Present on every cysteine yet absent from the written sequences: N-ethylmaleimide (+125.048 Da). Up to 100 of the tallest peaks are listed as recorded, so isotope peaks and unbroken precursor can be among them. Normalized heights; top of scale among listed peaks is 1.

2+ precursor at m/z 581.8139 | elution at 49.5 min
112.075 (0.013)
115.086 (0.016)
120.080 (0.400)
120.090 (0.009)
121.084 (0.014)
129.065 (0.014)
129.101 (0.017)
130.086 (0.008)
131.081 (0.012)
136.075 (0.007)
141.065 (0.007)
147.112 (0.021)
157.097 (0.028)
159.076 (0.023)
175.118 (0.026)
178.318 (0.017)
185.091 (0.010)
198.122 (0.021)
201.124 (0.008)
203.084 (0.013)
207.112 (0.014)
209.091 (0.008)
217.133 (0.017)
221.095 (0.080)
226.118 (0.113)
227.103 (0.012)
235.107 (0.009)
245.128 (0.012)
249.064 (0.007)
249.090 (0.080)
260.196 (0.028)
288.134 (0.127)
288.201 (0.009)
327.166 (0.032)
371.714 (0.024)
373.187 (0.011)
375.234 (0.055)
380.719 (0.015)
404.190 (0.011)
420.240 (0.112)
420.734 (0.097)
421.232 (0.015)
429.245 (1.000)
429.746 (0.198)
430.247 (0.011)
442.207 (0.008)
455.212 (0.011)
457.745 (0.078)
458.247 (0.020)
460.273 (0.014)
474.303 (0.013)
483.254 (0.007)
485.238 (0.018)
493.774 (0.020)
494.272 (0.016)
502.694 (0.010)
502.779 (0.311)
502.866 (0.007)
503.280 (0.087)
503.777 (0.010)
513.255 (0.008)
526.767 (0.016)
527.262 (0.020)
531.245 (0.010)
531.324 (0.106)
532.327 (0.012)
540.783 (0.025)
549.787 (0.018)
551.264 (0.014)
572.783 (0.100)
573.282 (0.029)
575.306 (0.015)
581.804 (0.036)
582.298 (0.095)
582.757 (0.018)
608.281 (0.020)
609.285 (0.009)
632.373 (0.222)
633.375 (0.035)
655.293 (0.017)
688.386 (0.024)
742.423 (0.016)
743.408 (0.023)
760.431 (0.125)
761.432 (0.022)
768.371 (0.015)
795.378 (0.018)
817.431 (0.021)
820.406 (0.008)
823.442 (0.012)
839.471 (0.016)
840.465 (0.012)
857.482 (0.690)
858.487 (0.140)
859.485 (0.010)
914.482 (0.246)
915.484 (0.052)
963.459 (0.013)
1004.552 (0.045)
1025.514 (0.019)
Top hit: ASFPQTGVSLR, near certain, 99%
PTMs: none; Calculated monoisotopic mass: 1161.6142 Da; Measured neutral mass: 1161.613 Da; Peptide ends: one end was not made by the enzyme
Peak assignments:
429.245 y8^2+
857.482 y8
120.080 F immonium
502.779 y9^2+
632.373 y6
429.746 y8^2+ 13C
858.487 y8 13C
288.134 b3-H2O
760.431 y7
226.118 int PQ
420.240 y8-H2O^2+
531.324 y5
420.734 y8-NH3^2+
503.280 y9^2+ 13C
375.234 y3
1004.552 y9
633.375 y6 13C
327.166 int PQT
157.097 int GV
175.118 y1
371.714 y7-H2O^2+
159.076 b2
743.408 y7-NH3
761.432 y7 13C
198.122 int PQ-CO
493.774 y9-H2O^2+
129.101 int GV-CO
217.133 int FP-CO
742.423 y7-H2O
494.272 y9-H2O^2+ 13C
839.471 y8-H2O
421.232 y8-NH3^2+ 13C
380.719 y7^2+
121.084 F immonium 13C
207.112 int SF-CO
474.303 y4
245.128 int FP
131.081 a2
532.327 y5 13C
430.247 y8^2+ 13C2
373.187 int FPQ
503.777 y9^2+ 13C2
859.485 y8 13C2
235.107 int SF
288.201 y2
201.124 int SL
483.254 int PQTGV
141.065 b2-H2O

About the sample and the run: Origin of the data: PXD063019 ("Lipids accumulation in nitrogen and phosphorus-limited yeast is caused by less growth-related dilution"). The study covers Yarrowia lipolytica and Rhodotorula toruloides. Recorded for this sample: strain: IFO0880; material: cells; method: label-free data-dependent acquisition, Orbitrap Fusion Lumos. Protease for the digest: trypsin. Fragmentation mode: HCD.